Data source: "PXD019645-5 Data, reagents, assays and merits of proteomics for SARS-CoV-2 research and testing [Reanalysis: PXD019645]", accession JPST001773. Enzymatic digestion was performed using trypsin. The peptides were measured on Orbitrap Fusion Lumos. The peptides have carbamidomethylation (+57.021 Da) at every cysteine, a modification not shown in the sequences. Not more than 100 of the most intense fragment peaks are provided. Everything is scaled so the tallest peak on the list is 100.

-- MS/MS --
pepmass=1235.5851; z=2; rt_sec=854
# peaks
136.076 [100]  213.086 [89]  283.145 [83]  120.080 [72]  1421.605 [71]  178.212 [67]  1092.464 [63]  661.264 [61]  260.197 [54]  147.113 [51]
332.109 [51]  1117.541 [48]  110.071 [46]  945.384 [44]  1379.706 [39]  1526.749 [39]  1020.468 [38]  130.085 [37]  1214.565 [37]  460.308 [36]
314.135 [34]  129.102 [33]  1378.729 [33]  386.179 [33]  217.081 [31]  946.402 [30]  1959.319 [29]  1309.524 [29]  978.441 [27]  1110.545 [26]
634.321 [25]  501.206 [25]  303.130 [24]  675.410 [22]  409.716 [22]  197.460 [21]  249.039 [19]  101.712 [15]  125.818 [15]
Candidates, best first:
1. DTDLDTFHFSELSTGETNSLIK (0.90)
PTMs: none; Matched intensity: 47%; Backbone bonds with an ion: 10 of 21; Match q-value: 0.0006; Neutral mass: 2469.156 Da; Order taken from the database: D1-T2, L4-T6, F7-H8, S10-L12, S13-E16, T17-N18, S19-L20
Assignments: 147.11 [y1] | 260.20 [y2] | 460.31 [y4] | 675.41 [y6] | 1378.73 [y13] | 217.08 [b2] | 332.11 [b3] | 661.26 [b6] | 945.38 [b8] | 1092.46 [b9] | 1421.61 [b12] | 129.10 [y1-H2O] | 130.09 [y1-NH3] | 303.13 [internal TNS] | 501.21 [internal DTFH] | 110.07 [Imm-H] | 120.08 [Imm-F]